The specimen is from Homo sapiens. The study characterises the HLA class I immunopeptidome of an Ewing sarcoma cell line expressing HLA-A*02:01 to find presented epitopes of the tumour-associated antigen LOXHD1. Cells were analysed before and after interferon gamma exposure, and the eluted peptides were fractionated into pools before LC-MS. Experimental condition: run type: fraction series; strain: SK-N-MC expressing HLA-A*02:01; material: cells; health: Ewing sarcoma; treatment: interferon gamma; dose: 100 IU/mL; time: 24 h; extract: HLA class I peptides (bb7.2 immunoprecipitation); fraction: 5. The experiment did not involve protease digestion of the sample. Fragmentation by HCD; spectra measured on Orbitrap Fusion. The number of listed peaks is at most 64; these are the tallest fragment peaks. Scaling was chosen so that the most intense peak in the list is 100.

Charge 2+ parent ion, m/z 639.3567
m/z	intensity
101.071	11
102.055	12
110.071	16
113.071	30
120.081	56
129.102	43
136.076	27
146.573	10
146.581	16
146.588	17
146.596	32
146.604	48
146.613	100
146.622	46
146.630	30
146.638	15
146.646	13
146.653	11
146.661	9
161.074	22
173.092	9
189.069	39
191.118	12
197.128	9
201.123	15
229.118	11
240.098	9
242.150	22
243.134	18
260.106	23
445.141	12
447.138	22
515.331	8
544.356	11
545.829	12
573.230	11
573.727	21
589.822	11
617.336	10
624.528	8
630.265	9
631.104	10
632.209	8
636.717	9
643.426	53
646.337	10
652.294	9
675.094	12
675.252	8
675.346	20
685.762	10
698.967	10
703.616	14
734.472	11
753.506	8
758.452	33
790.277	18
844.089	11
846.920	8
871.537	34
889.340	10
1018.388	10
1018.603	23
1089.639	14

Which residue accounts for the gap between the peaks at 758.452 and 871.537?
A difference of 113.085 is observed; it matches leucine or isoleucine (L/I), residue mass 113.084.

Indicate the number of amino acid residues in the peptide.
Peptide length = 11 residues.

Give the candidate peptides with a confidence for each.
GMAFLDKRLQV, probability 99%

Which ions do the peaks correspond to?
Imm-F 120.081
y5 643.426
b2 189.069
y7 871.537
y6 758.452
b3 260.106
y8 1018.603
a2 161.074
y9 1089.639
y2-NH3 229.118
Imm-Q 101.071
y4 515.331

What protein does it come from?
Atlastin-3 (ATL3, Q6DD88), residues 228 to 238.

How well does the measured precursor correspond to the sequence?
Error +2.1 ppm vs. calculated m/z 639.3554.

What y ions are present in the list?
y4, y5, y6, y7, y8 and y9.